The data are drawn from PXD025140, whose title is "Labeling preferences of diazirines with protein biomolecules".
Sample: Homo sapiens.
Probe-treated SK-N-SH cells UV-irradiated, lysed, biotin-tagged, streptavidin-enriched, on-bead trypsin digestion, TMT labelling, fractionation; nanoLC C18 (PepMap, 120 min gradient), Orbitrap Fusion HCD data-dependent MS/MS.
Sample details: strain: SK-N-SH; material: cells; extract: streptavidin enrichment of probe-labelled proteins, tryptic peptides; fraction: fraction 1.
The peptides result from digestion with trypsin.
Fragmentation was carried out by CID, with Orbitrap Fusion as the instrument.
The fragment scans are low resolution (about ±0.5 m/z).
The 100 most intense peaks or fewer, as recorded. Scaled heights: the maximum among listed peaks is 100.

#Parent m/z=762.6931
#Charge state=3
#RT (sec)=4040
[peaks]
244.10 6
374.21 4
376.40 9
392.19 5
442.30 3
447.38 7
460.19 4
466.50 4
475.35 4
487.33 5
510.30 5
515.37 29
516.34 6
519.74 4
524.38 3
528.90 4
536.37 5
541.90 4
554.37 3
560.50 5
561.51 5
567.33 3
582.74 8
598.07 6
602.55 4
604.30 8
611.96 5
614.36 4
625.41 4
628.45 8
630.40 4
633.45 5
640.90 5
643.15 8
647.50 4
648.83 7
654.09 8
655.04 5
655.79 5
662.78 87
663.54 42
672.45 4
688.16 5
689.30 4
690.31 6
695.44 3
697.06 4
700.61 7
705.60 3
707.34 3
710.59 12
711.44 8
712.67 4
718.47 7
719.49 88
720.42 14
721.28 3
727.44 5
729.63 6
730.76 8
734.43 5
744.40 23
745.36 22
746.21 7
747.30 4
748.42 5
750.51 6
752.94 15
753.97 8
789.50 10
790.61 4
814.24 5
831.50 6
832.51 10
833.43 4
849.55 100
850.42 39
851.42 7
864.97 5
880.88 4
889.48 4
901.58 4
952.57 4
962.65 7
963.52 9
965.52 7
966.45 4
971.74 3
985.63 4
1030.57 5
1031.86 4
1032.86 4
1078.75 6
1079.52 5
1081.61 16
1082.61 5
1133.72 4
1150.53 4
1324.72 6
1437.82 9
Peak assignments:
mz,ion
510.30,y4
695.44,y6 +GQ
849.55,y8 +PG
962.65,y9 +I
374.21,b2 +(+229.16)-SG
690.31,b5 +NSD
789.50,b6 +V
952.57,b7 +Y
1081.61,b8 +E
1324.72,b10 +NE
662.78,b10++
1437.82,b11 +I
719.49,b11++
734.43,y7-H2O
831.50,y8-H2O
832.51,y8-NH3
672.45,b5-H2O
710.59,b11-H2O++
790.61,b6 iso1
833.43,y8-NH3 iso1
850.42,y8 iso1
1082.61,b8 iso1
Assignment: (+229.16)-SGNSDVYENEIPGGQYTNL
Match probability: 99%
Modifications: a TMT 6/10/11-plex tag on the N-terminus
Chemical formula: C95[13C]4H149N24[15N]O37
Calculated mass: 2285.0651 Da
Intensity explained: 46%
Cleavages seen: 9 of 18
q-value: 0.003
Species: Homo sapiens
Neutral mass: 2285.057 Da
Peptide ends: one end was not made by the enzyme
Stretches of unproven order: S1-G2, N3-D5, N9-E10, P12-G13, G14-Q15, Y16-L19